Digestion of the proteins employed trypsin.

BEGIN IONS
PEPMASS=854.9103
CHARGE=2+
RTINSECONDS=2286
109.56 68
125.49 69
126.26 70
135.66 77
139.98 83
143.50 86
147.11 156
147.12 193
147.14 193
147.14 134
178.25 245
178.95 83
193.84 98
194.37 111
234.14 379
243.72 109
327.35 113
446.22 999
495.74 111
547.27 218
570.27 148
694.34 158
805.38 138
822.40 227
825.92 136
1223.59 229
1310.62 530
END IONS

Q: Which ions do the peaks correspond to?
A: y2 = 234.14, y4 = 446.22, y5 = 547.27, y6 = 694.34, y7 = 822.40, y11 = 1223.59, y12 = 1310.62, y15^2 = 805.38, y9-18^2 = 495.74

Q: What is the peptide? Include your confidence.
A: VGNQSSQSVQFTPDSK (near certain)

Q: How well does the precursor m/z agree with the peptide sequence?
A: Calc. m/z 854.9105, error -0.2 ppm.

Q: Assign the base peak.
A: At m/z 446.22: y4, corresponding to the last 4 residues (PDSK), charge 1+.

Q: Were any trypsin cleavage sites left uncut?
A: Missed sites: 0.